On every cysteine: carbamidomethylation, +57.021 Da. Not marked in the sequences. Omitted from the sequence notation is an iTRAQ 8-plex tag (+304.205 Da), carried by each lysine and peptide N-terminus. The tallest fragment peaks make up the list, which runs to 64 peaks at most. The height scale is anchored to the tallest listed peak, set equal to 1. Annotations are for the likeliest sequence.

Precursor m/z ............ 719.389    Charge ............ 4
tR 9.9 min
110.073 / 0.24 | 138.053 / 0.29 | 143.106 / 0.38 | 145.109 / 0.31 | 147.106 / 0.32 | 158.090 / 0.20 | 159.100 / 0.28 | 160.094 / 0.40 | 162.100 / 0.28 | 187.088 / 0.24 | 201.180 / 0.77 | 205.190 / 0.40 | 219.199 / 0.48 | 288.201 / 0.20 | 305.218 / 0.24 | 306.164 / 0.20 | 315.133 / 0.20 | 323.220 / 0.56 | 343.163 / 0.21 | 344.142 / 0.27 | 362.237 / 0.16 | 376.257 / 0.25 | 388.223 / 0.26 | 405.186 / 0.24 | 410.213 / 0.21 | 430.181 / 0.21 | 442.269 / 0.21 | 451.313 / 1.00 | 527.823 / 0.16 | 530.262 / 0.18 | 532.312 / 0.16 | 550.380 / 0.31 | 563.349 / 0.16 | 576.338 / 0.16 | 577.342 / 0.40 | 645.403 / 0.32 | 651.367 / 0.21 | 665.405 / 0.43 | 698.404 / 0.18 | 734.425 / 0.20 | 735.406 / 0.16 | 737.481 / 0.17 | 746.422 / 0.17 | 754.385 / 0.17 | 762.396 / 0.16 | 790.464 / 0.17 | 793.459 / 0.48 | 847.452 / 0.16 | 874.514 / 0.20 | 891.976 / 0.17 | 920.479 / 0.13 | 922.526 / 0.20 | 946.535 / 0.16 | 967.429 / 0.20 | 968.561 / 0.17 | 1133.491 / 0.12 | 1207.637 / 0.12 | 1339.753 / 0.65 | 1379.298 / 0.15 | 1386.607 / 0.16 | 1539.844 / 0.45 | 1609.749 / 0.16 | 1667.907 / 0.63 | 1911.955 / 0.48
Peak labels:
344.142: int(N(+0.98)EV)
451.313: y1
527.823: b4++
550.380: y2
577.342: b5++
665.405: y3
793.459: y4
946.535: y6-NH3
1207.637: y8
1339.753: b7
1539.844: b9
1667.907: b10
1911.955: b12
Sequences that fit:
1. KETSVADEAQN(+0.98)EVAQDVK (0.98)
PTMs: deamidation on N11; Molecular formula: C101[13C]21H204N31[15N]3O44; Bond coverage: 10 of 17; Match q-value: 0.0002; Precursor neutral mass: 2873.527 Da

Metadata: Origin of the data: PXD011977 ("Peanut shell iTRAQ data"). Origin (species): Arachis hypogaea. Conditions of this sample: run type: fraction series; material: shell; extract: high-pH reversed-phase peptide fraction; itraq channels: mixed treatment conditions. Enzyme used for proteolysis: trypsin. Note that the instrument was TripleTOF 5600.